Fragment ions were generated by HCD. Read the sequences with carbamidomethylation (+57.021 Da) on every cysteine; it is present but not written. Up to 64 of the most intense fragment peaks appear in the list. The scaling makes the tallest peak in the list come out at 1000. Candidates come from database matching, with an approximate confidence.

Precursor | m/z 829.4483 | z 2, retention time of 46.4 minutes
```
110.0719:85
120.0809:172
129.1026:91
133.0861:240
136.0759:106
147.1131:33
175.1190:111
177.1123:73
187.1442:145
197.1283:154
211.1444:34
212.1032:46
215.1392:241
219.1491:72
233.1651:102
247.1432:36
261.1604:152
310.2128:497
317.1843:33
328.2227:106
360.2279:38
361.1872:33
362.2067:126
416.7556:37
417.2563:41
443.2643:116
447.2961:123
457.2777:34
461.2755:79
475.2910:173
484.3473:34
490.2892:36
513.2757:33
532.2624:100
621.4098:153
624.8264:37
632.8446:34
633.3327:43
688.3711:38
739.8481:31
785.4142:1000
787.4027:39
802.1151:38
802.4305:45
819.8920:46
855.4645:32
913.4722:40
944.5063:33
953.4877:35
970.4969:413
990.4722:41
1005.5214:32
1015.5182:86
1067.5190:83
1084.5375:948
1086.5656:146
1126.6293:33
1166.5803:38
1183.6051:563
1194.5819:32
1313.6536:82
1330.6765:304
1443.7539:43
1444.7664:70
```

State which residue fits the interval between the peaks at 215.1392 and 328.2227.
They sit 113.0835 apart, and that matches leucine or isoleucine (L/I) (residue mass 113.0841).

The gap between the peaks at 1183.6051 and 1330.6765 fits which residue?
Gap of 147.0714 observed, consistent with residue mass 147.0684 for phenylalanine (F).

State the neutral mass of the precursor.
1656.882 Da, calculated as (m/z − 1.00728) × 2.

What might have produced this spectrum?
LTLFVNGQPRPLESS (99%)

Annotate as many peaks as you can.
{"imm F": 120.08, "a2+": 187.14, "b2-H2O+": 197.13, "int(PL)": 211.14, "b2+": 215.14, "int(FV-CO)": 219.15, "int(LF-CO)": 233.17, "int(FV)": 247.14, "int(LF)": 261.16, "b3-H2O+": 310.21, "b3+": 328.22, "int(LFV)": 360.23, "int(FVN)": 361.19, "int(TLF)": 362.21, "a4+": 447.30, "b4-H2O+": 457.28, "int(TLFV)": 461.28, "b4+": 475.29, "y5+": 532.26, "y7+": 785.41, "b8-H2O+": 855.46, "y8+": 913.47, "y9+": 970.50, "y10-NH3+": 1067.52, "y10+": 1084.54, "b10+": 1126.63, "y11-NH3+": 1166.58, "y11+": 1183.61, "y12-NH3+": 1313.65, "y12+": 1330.68, "y13+": 1443.75, "y13+ iso1": 1444.77}

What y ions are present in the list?
y5, y7, y8, y9, y10, y11, y12 and y13.

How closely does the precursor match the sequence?
The deviation from the calculated m/z of 829.4490 is -0.9 ppm.

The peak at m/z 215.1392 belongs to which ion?
m/z 215.1392 is due to b2+, that is, the first 2 residues (LT), charge 1+.

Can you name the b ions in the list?
b2, b3, b4 and b10.